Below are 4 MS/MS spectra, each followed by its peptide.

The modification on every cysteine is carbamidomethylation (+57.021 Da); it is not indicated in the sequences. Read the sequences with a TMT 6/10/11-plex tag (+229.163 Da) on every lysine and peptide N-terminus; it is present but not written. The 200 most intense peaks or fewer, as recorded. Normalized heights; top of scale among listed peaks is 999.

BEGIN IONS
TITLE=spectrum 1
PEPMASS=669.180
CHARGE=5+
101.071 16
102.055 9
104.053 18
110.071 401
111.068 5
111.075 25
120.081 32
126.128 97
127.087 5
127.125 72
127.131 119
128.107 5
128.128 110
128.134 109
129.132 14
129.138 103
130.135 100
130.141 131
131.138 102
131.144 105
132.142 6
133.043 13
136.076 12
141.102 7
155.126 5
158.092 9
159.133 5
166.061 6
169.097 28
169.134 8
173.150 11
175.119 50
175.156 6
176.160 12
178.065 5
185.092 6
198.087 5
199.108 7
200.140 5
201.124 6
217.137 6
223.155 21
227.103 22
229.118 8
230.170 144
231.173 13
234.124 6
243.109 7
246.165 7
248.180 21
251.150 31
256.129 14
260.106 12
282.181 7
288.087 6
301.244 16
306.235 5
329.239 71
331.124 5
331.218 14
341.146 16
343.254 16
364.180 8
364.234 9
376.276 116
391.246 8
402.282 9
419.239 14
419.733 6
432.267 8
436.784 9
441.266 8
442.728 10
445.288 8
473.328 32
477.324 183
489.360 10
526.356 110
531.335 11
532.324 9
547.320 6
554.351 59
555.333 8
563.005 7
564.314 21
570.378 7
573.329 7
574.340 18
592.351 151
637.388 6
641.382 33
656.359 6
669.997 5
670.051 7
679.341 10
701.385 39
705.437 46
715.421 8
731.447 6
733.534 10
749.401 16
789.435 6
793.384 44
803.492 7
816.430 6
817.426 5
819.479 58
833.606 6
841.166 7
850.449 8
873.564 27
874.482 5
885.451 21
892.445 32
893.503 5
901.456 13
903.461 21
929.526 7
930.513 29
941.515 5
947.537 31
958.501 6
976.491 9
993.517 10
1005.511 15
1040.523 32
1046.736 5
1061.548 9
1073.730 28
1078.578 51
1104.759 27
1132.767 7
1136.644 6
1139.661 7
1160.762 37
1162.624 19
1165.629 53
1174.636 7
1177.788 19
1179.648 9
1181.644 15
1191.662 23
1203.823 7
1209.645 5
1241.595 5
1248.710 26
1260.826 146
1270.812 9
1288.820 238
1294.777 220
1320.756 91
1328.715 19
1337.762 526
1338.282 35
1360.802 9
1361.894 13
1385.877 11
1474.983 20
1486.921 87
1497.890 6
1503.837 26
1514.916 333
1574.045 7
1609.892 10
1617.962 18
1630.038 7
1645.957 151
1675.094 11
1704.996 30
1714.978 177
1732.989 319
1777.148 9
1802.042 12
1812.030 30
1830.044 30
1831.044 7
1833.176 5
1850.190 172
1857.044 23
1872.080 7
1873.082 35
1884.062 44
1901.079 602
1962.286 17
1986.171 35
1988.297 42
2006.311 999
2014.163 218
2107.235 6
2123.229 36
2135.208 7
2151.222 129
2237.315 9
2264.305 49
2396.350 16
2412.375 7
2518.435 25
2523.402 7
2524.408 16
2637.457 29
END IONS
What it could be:
1) KKESQPEMSPALHLMQNLDTK, probability 0.99
Fragment assignments: Imm-Q = 101.071, Imm-E = 102.055, Imm-M = 104.053, Imm-H = 110.071, Imm-H isotope = 111.075, reporter ion = 126.128, reporter ion = 127.125, reporter ion = 127.131, reporter ion = 128.128, reporter ion = 128.134, reporter ion = 129.132, reporter ion = 129.138, reporter ion = 130.135, reporter ion = 130.141, reporter ion = 131.138, reporter ion = 131.144, reporter ion isotope = 132.142, internal-PA-CO = 141.102, internal-PA = 169.097, internal-SP = 185.092, internal-PE-CO = 199.108, internal-LD-CO = 201.124, internal-LH-CO = 223.155, internal-PE = 227.103, internal-LD = 229.118, cleaved tag = 230.170, cleaved tag isotope = 231.173, internal-QN = 243.109, internal-LH = 251.150, internal-SPA = 256.129, internal-MQ = 260.106, internal-PAL = 282.181, internal-LHL = 364.234, y1 = 376.276, internal-PALH = 419.239, y2 = 477.324, internal-PALHL = 532.324, y3-H2O = 574.340, y3 = 592.351, y4 = 705.437, y5 = 819.479, y6-H2O = 929.526, y6-NH3 = 930.513, y6 = 947.537, y7-NH3 = 1061.548, b3 = 1073.730, y7 = 1078.578, a4 = 1132.767, b4 = 1160.762, y8-NH3 = 1174.636, y8 = 1191.662, a5 = 1260.826, b5-H2O = 1270.812, b5 = 1288.820, y9 = 1328.715, b6 = 1385.877, a7 = 1486.921, b7-NH3 = 1497.890, b7 = 1514.916, y12 = 1609.892, a8 = 1617.962, b8 = 1645.957, a9 = 1704.996, b9-H2O = 1714.978, b9 = 1732.989, a10 = 1802.042, b10-H2O = 1812.030, b10 = 1830.044, b10 isotope = 1831.044, a11 = 1873.082, b11-NH3 = 1884.062, b11 = 1901.079, a12 = 1986.171, b12 = 2014.163, a13 = 2123.229, b13 = 2151.222, b14 = 2264.305, b16 = 2523.402, b16 isotope = 2524.408, b17 = 2637.457

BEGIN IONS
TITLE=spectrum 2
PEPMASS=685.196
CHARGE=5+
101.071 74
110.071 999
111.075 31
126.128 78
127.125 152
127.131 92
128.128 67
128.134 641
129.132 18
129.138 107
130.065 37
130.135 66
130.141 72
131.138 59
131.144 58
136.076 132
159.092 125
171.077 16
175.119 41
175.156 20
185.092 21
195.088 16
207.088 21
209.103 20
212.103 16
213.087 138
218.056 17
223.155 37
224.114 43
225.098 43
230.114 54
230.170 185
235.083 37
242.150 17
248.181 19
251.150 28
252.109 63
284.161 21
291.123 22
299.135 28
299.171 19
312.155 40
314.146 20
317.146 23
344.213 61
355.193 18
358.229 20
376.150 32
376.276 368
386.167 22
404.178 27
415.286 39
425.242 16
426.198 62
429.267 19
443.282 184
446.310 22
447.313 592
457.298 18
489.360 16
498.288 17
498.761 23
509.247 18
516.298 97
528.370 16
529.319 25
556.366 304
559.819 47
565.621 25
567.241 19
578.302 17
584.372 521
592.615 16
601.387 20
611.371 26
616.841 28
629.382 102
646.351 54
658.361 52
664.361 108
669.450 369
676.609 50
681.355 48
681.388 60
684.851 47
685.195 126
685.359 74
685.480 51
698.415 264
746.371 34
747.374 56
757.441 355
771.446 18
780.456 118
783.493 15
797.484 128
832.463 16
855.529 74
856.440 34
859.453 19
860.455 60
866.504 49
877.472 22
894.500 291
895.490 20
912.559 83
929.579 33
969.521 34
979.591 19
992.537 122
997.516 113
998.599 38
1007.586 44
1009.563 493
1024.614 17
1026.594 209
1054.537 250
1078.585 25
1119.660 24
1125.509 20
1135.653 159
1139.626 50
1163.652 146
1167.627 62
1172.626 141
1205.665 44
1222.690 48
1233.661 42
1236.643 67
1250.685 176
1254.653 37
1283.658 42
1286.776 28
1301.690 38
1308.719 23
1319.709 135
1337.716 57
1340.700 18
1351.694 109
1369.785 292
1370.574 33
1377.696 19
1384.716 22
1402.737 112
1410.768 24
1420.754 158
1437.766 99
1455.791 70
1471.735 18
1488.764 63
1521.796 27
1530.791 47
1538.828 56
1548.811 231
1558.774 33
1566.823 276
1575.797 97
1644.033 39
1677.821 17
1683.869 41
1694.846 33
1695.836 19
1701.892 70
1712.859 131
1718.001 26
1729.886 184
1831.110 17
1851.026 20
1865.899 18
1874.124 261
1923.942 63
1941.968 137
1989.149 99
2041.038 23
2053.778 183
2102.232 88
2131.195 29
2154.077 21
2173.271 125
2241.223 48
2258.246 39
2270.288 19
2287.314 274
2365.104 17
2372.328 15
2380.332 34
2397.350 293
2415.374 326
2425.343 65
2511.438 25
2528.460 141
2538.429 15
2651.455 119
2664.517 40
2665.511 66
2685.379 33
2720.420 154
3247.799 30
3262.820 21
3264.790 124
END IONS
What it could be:
1) QASIQHIQNAIDTEKSQQALVQKR, probability 0.99
Fragment assignments: Imm-Q = 101.071, Imm-H = 110.071, Imm-H isotope = 111.075, reporter ion = 126.128, reporter ion = 127.125, reporter ion = 127.131, reporter ion = 128.128, reporter ion = 128.134, reporter ion = 129.132, reporter ion = 129.138, reporter ion = 130.135, reporter ion = 130.141, reporter ion = 131.138, reporter ion = 131.144, y1 = 175.119, cleaved tag = 230.170, internal-NAI = 299.171, internal-QNA = 314.146, b1 = 358.229, b2 = 429.267, b3-H2O = 498.288, b3 = 516.298, a4 = 601.387, b4-H2O = 611.371, b4 = 629.382, precursor 5+ = 685.195, b5 = 757.441, a6 = 866.504, b6-NH3 = 877.472, b6 = 894.500, a7 = 979.591, b7 = 1007.586, b17-NH3 2+ = 1167.627, y9 = 1286.776, y10 = 1644.033, y12 = 1874.124, y13 = 1989.149, y14 = 2102.232, y15 = 2173.271, y16-NH3 = 2270.288, y16 = 2287.314, y17-H2O = 2397.350, y17 = 2415.374, y18-NH3 = 2511.438, y18 = 2528.460

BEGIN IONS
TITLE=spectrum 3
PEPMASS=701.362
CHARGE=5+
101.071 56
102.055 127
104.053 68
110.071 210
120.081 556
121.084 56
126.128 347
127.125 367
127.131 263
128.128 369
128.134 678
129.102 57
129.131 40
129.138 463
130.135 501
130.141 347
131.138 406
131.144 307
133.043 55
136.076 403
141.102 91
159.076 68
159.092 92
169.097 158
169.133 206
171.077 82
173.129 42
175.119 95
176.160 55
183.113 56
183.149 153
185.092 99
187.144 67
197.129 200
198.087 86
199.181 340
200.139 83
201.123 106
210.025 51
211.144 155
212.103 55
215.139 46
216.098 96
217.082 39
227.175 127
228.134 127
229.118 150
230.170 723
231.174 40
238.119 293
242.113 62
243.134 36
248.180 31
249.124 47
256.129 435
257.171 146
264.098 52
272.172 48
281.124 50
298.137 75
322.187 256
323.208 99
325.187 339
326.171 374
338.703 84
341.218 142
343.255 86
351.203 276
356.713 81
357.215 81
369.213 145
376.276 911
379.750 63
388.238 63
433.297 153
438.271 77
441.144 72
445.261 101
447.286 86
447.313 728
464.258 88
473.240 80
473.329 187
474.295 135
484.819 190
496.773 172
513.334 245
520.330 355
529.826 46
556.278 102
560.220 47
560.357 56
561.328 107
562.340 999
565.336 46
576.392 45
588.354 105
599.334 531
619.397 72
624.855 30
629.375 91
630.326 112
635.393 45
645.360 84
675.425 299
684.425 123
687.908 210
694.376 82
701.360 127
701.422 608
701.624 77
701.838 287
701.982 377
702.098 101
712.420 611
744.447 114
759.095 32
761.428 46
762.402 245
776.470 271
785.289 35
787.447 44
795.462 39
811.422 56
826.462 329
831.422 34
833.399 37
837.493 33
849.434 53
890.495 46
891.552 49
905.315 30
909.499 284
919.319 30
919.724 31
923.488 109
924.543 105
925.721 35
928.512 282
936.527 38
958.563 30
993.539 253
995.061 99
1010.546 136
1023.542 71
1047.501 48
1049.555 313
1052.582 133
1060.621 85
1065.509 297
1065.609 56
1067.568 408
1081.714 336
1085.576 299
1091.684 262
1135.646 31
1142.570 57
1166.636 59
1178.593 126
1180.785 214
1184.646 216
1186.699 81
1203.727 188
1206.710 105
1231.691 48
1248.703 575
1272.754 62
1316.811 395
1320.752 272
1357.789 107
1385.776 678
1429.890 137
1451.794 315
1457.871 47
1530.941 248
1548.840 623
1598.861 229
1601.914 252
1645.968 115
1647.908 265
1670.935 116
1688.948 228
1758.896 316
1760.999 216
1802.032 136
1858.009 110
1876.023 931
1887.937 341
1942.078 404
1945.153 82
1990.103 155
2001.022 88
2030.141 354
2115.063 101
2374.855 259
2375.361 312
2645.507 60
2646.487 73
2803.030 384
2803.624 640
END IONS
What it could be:
1) LMSSNSTDLPLNIECFMNDKDVSGK, probability 0.99
Fragment assignments: Imm-E = 102.055, Imm-M = 104.053, Imm-F = 120.081, Imm-F isotope = 121.084, reporter ion = 126.128, reporter ion = 127.125, reporter ion = 127.131, reporter ion = 128.128, reporter ion = 128.134, reporter ion = 129.131, reporter ion = 129.138, reporter ion = 130.135, reporter ion = 130.141, reporter ion = 131.138, reporter ion = 131.144, Imm-C(cam) = 133.043, cleaved tag = 230.170, cleaved tag isotope = 231.174, b1 = 343.255, y1 = 376.276, y2 = 433.297, b2 = 474.295, y3 = 520.330, b3 = 561.328, y4 = 619.397, precursor 5+ = 701.360, b5 = 762.402, b6-H2O = 831.422, b6 = 849.434, b8-H2O = 1047.501, b8 = 1065.509, y6 = 1091.684, b9 = 1178.593, y7 = 1206.710, y8 = 1320.752, y9 = 1451.794, y10 = 1598.861, y11 = 1758.896, y12 = 1887.937, y13 = 2001.022, y14 = 2115.063

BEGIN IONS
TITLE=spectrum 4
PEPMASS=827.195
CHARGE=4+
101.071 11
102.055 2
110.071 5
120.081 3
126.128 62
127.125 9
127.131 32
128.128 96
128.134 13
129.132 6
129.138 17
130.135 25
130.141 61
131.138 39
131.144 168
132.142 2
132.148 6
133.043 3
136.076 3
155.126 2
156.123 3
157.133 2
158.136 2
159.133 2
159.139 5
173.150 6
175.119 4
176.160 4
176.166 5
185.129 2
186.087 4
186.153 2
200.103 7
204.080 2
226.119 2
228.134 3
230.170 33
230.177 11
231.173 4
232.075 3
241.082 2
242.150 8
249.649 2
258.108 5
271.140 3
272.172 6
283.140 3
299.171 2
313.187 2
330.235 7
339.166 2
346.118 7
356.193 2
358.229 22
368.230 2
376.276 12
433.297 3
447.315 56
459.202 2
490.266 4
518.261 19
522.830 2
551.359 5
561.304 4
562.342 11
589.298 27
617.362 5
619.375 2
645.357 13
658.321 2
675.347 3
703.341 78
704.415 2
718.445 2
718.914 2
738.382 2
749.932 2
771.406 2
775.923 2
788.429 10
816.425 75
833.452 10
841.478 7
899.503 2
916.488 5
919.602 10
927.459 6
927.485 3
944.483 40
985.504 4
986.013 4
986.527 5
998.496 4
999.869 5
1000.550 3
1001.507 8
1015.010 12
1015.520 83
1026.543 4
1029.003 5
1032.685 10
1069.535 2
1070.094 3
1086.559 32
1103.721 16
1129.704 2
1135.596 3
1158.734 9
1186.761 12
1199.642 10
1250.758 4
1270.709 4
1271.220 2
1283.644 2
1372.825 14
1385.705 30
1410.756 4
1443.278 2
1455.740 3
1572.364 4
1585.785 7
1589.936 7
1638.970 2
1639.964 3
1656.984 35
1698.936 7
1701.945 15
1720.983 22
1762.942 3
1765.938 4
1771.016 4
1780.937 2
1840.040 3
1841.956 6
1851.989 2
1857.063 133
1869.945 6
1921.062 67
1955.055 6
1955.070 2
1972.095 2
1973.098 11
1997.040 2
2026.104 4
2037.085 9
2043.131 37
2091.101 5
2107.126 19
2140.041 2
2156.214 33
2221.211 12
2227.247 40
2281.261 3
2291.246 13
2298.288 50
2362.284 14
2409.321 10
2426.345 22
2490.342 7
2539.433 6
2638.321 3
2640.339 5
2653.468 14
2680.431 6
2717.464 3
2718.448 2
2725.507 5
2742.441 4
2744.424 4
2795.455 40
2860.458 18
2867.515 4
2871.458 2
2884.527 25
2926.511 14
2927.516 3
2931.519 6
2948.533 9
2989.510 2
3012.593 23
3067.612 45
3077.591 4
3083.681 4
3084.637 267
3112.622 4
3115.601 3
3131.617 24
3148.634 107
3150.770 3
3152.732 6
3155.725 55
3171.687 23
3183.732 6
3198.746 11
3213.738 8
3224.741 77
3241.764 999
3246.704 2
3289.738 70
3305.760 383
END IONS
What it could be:
1) QCANLQAAIADAEQRGEM(+15.99)ALKDAK, probability 0.99
Fragment assignments: Imm-Q = 101.071, Imm-E = 102.055, reporter ion = 126.128, reporter ion = 127.125, reporter ion = 127.131, reporter ion = 128.128, reporter ion = 128.134, reporter ion = 129.132, reporter ion = 129.138, reporter ion = 130.135, reporter ion = 130.141, reporter ion = 131.138, reporter ion = 131.144, reporter ion isotope = 132.142, reporter ion isotope = 132.148, Imm-C(cam) = 133.043, cleaved tag = 230.170, cleaved tag isotope = 231.173, a1 = 330.235, b1 = 358.229, y1 = 376.276, y2 = 447.315, a2 = 490.266, b2 = 518.261, a3 = 561.304, y3 = 562.342, b3 = 589.298, a4 = 675.347, b4 = 703.341, y9 2+ = 718.914, a5 = 788.429, b5 = 816.425, a6 = 916.488, y4 = 919.602, b6-NH3 = 927.459, b6 = 944.483, b7-NH3 = 998.496, b7 = 1015.520, y5 = 1032.685, b8-NH3 = 1069.535, b8 = 1086.559, y6 = 1103.721, y7-CH4SO = 1186.761, b9 = 1199.642, y7 = 1250.758, y9-CH4SO = 1372.825, b11 = 1385.705, b13 = 1585.785, y11-CH4SO = 1656.984, y11 = 1720.983, a15 = 1841.956, y13-CH4SO = 1857.063, b15 = 1869.945, y13 = 1921.062, y14-CH4SO = 1972.095, y15-CH4SO = 2043.131, y15 = 2107.126, y16-CH4SO = 2156.214, y17-CH4SO = 2227.247, y17 = 2291.246, y18-CH4SO = 2298.288, y18 = 2362.284, y19-CH4SO = 2426.345, y19 = 2490.342, y20-CH4SO = 2539.433, y21-CH4SO = 2653.468, b21-CH4SO = 2680.431, y21 = 2717.464, y21 isotope = 2718.448, b21 = 2744.424, b22-CH4SO = 2795.455, y23-CH4SO = 2884.527, y23-NH3 = 2931.519, y23 = 2948.533, precursor = 3305.760

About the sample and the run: Organism(s): Homo sapiens. For digestion, trypsin was used. Tandem mass spectra were obtained on Q Exactive HF-X. The software merged each recognised isotope cluster into one peak at charge 1.